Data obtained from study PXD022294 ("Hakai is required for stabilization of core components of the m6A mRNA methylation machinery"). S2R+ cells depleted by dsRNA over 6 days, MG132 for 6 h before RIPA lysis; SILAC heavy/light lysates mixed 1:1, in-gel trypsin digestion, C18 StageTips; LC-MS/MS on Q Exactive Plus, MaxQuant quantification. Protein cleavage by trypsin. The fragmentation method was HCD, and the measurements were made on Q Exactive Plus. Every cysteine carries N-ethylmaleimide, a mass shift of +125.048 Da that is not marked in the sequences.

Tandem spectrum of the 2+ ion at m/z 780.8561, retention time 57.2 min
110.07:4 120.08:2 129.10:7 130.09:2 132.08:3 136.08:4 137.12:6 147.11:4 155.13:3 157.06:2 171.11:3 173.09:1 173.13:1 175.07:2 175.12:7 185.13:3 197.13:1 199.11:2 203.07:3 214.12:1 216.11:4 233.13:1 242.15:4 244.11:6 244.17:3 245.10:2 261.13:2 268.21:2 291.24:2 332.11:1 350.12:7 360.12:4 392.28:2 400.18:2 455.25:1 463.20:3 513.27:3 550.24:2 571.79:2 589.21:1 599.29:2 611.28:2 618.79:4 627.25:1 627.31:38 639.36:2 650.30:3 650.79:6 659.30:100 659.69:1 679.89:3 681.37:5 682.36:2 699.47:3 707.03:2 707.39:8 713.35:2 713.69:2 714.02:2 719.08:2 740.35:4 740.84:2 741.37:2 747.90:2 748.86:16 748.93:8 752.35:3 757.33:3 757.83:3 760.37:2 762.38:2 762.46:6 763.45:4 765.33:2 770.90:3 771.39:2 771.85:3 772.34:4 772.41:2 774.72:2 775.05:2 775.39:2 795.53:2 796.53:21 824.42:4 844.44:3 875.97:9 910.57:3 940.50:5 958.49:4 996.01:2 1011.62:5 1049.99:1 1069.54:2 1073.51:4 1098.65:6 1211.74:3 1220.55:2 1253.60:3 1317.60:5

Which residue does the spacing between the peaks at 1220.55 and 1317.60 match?
The step is 97.05; proline (P) has residue mass 97.05 and matches it.

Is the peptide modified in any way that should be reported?
Yes. Reportable: oxidation on M4.

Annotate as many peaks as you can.
175.12 = y1, 707.39 = y6, 844.44 = y7, 958.49 = y8, 1073.51 = y9, 1220.55 = y10, 1317.60 = y11, 659.30 = y11++, 752.35 = y12++, 244.11 = b2, 1253.60 = y11-CH4SO, 627.31 = y11-CH4SO++, 650.30 = y11-H2O++, 650.79 = y11-NH3++, 216.11 = a2, 748.86 = precursor-CH4SO++, 771.85 = precursor-H2O++, 772.34 = precursor-NH3++, 360.12 = int. PM[+15.9949]D, 110.07 = immonium H, 136.08 = immonium Y

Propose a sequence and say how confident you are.
GWPM[+15.9949]DNHGNYVVR
Confidence: secure, 99%
Competing matches: n/a

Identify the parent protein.
Electron transfer flavoprotein-ubiquinone oxidoreductase (Etf-QO, Q7JWF1), residues 152 to 164.

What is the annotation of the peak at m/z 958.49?
m/z 958.49 represents y8, namely the last 8 residues (NHGNYVVR), charge 1+.

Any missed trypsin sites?
It has none.